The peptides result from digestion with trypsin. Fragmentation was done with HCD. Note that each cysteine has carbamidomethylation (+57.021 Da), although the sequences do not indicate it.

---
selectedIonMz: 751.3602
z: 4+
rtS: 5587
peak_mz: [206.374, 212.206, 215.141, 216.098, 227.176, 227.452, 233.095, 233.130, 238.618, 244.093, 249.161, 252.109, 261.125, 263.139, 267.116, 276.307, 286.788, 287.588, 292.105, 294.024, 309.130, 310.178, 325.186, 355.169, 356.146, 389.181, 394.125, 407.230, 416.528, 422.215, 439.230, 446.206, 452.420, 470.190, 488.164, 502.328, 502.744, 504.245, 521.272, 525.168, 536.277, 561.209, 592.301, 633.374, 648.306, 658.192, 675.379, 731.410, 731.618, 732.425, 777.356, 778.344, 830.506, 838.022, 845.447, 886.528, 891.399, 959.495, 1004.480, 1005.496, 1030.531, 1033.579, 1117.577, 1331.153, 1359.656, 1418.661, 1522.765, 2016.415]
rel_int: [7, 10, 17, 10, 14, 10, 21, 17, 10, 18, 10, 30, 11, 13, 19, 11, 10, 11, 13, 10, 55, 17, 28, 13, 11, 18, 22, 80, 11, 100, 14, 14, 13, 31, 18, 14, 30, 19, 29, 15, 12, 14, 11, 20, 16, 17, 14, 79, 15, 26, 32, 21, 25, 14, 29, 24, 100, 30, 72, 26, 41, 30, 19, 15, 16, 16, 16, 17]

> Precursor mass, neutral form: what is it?
From (m/z − 1.00728) × 4 we get 3001.412 Da.

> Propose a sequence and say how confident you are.
NHGIPEENIITMMYDDVANNPLNPYK, probability 0.99

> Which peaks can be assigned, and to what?
- 310.178: y2
- 407.230: y3
- 521.272: y4
- 731.410: y6
- 845.447: y7
- 959.495: y8
- 1030.531: y9
- 1359.656: y12
- 252.109: b2
- 309.130: b3
- 422.215: b4
- 648.306: b6
- 777.356: b7
- 389.181: b7²⁺
- 891.399: b8
- 446.206: b8²⁺
- 1004.480: b9
- 502.744: b9²⁺
- 1117.577: b10
- 504.245: y4-NH3
- 292.105: b3-NH3
- 215.141: int IT
- 216.098: int EN-CO
- 227.176: int II
- 233.095: int TM
- 233.130: int PY-CO
- 244.093: int EN
- 261.125: int PY
- 325.186: int NPL
- 356.146: int PEE
- 394.125: int YDD
- 439.230: int NNPL
- 470.190: int PEEN
- 525.168: int MYDD

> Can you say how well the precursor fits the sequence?
m/z calculated: 751.3560. Resulting error: +5.6 ppm.

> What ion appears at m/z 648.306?
Identity of m/z 648.306: b6 - the first 6 residues (NHGIPE), charge 1+.

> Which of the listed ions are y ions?
y2, y3, y4, y6, y7, y8, y9 and y12.